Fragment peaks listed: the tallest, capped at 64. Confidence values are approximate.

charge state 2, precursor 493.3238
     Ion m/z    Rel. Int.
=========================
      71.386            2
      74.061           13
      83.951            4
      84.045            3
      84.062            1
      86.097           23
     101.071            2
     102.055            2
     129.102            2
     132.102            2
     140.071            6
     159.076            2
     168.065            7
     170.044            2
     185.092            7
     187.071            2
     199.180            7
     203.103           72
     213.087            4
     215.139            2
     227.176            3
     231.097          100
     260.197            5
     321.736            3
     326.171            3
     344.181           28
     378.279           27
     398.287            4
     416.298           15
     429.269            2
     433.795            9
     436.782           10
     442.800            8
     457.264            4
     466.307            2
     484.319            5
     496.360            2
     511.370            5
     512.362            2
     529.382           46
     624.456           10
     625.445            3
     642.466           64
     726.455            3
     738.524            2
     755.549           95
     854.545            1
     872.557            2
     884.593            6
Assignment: TELLIRKL - very strong, 99%
Chemical formula: C45H84N12O12
Calculated monoisotopic mass: 984.6332 Da
Precursor error: -0.1 ppm
Matched intensity: 90%
Backbone bonds with an ion: 7 of 7
Observed mass: 984.633 Da
Stretches of unproven order: none
Peak labels: 74.061 is a1, 84.045 is imm. E-H2O, 86.097 is imm. L/I, 102.055 is imm. E, 132.102 is y1, 199.180 is int. LL-CO, 203.103 is a2, 213.087 is b2-H2O, 227.176 is int. LL, 231.097 is b2, 260.197 is y2, 321.736 is y5++, 326.171 is b3-H2O, 344.181 is b3, 378.279 is y6++, 398.287 is y3-H2O, 416.298 is y3, 429.269 is a4, 433.795 is y7-H2O++, 442.800 is y7++, 457.264 is b4, 484.319 is precursor-H2O++, 496.360 is int. LLIR, 511.370 is y4-H2O, 529.382 is y4, 625.445 is y5-NH3, 642.466 is y5, 726.455 is b6, 738.524 is y6-NH3, 755.549 is y6, 854.545 is b7, 884.593 is y7

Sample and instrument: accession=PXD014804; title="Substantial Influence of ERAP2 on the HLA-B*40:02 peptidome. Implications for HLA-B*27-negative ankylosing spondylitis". Origin (species): Homo sapiens. Sample details: strain: HMy2.C1R transfected with HLA-B*40:02; material: B lymphoblastoid cells; extract: HLA class I-bound peptides (W6/32 immunoaffinity, acid elution). Protease digestion: not performed. Precursors were fragmented using HCD; instrument: Q Exactive.